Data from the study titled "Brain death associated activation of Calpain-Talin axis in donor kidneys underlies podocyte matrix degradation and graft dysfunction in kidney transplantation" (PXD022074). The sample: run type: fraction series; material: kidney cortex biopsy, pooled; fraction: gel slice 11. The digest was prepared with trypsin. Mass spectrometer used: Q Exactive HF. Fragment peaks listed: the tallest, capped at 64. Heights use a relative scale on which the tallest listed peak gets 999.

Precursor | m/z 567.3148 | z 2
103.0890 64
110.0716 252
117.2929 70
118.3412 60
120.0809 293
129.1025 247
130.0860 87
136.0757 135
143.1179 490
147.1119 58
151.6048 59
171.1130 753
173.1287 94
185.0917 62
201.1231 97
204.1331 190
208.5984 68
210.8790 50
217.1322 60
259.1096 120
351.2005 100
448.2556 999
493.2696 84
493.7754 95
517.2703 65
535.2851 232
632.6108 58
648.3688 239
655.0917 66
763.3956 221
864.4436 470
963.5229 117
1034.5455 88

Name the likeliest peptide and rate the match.
VAVTDLSPFGK, 99%

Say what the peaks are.
F immonium (120.0809) | y1-H2O (129.1025) | y1-NH3 (130.0860) | a2 (143.1179) | y1 (147.1119) | b2 (171.1130) | int VT-CO (173.1287) | int SP (185.0917) | int VT (201.1231) | y2 (204.1331) | y3 (351.2005) | y4 (448.2556) | y5-H2O (517.2703) | y5 (535.2851) | y6 (648.3688) | y7 (763.3956) | y8 (864.4436) | y10 (1034.5455)

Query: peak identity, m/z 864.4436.
m/z 864.4436 corresponds to y8, i.e. the last 8 residues (TDLSPFGK), charge 1+.